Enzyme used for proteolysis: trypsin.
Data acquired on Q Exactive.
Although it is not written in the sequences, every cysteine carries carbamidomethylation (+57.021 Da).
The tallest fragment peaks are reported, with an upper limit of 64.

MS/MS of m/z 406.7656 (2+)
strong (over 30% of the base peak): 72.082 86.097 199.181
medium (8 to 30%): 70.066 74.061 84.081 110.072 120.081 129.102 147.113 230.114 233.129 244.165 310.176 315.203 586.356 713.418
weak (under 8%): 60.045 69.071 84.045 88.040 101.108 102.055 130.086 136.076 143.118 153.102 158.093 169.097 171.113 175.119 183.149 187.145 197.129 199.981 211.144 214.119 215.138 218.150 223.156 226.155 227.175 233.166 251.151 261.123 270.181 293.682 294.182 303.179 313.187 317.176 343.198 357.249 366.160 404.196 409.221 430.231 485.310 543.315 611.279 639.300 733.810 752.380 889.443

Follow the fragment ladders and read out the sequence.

The precursor at m/z 406.7656 with charge 2+ has a neutral mass of 811.517 Da.

The y series is read from the C-terminus and starts from water plus a proton (19.018):
y1 147.113: +128.095 = K
y2 244.165: +97.052 = P
y3 357.249: +113.084 = L/I
y(n) 485.310: +128.061 = a gap that fits Q, or A + G (order open)
y(n) 586.356: +101.046 = T
Difference between MH+ and the last y ion: 226.17 = maybe L/I + L/I

That gives {226.17}T{128.061}LPK; these steps do not settle the rest. Leu and Ile weigh the same, so both are written L.

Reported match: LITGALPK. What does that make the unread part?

226.17: LI, 226.168 by calculation
128.061: GA, 128.059 by calculation
Peptide mass: 811.517 Da (calculated).

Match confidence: very high
Ion assignments:
70.066	imm(P)
74.061	imm(T)
84.081	imm(K-17)
86.097	imm(L/I)
101.108	imm(K)
129.102	y1-18
130.086	y1-17
147.113	y1
183.149	LP-28 internal
187.145	IT-28 internal
197.129	IT-18 internal
199.181	a2
211.144	LP internal
215.138	IT internal
226.155	y2-18
227.175	b2
230.114	TGA internal
244.165	y2
293.682	y6^2+
343.198	ITGA internal
357.249	y3
485.310	y5
586.356	y6
Apparently also in the isolation window: VGIIDPAK (2+), giving y2 218.150, b3 270.181, y3 315.203, y4 430.231, y5 543.315, y7 713.418